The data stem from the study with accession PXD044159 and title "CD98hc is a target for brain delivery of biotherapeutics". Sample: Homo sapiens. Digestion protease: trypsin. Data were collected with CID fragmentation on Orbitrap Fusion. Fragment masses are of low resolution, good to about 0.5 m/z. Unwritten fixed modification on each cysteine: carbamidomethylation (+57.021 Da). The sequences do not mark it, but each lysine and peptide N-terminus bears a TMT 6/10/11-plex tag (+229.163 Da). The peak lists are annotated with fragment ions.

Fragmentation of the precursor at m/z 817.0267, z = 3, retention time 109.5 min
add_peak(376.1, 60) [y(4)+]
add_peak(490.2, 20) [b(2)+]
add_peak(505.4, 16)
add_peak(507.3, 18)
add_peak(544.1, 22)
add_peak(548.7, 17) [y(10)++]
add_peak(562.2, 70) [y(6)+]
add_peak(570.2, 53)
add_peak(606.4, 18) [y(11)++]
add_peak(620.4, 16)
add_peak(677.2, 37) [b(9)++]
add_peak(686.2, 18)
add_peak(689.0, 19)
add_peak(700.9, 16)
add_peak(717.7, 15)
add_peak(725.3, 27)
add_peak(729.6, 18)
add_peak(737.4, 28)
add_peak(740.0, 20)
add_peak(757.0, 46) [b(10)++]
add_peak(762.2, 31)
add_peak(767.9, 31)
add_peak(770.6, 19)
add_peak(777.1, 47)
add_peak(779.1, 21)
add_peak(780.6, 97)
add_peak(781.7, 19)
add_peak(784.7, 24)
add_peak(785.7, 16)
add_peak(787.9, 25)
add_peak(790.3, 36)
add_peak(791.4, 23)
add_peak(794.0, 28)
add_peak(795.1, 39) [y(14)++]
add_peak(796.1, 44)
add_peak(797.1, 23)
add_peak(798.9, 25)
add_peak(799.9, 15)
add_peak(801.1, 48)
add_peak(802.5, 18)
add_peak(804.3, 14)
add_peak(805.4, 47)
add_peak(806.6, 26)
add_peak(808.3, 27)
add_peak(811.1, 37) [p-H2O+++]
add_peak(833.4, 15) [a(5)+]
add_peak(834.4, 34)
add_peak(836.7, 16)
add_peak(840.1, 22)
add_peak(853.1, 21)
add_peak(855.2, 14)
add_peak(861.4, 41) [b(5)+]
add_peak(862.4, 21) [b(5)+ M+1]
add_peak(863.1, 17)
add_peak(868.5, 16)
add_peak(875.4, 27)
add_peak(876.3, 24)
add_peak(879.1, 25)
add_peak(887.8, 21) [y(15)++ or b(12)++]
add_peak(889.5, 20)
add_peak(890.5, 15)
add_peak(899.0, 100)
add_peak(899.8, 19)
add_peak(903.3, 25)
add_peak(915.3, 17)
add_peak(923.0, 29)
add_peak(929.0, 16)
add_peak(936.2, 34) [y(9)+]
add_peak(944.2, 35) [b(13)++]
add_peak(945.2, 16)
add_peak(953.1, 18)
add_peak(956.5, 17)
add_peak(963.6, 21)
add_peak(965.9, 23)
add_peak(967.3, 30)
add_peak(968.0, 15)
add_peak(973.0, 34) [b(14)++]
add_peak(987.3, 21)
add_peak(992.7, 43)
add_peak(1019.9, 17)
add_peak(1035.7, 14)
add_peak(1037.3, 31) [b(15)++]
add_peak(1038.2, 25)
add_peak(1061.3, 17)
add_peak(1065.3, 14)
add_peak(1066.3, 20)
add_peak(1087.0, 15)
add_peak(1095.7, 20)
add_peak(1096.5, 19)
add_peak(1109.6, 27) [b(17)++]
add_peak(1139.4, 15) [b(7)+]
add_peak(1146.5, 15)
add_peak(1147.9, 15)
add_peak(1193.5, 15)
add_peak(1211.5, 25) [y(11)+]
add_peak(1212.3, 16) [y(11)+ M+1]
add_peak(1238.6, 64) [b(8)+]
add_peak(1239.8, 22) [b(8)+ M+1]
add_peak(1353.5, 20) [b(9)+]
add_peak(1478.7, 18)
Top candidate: PYQGWMM[+15.9949]VDCTCLGEGSGR [more likely than not]; else PYQGWM[+15.9949]MVDCTCLGEGSGR [less likely]
The fragments leave the site open.
Protein: Fibronectin (FN1, P02751)
Organism: Homo sapiens